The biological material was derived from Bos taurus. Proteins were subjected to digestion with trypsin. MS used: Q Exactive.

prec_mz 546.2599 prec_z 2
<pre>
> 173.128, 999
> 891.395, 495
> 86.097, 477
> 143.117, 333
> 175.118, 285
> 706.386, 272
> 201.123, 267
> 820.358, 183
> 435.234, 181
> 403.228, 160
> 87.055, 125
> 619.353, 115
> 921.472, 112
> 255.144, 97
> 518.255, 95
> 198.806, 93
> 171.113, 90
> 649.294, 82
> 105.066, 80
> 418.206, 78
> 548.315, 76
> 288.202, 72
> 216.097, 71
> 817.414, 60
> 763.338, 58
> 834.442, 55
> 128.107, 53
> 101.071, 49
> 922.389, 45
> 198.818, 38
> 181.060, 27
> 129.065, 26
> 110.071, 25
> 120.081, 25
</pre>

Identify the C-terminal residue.
The residue is arginine (R).

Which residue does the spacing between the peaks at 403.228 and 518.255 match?
The two peaks differ by 115.027; this matches aspartate (D), residue mass 115.027.

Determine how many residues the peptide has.
10 residues in total.

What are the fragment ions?
ion	m/z
y1 +R	175.12
y3 +LD	403.23
y4 +D	518.26
y5 +M	649.29
y6 +N	763.34
y7 +G	820.36
y8 +A	891.40
b2 +SI	201.12
a2	173.13
internal AG-CO	101.07
internal AG	129.07
imm. L/I	86.10
imm. N	87.06

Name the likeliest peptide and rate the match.
SIAGNMDLDR (confidence 99%)

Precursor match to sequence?
The mass error is -2.3 ppm, as the calculated m/z is 546.2611.

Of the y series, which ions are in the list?
y1, y3, y4, y5, y6, y7 and y8.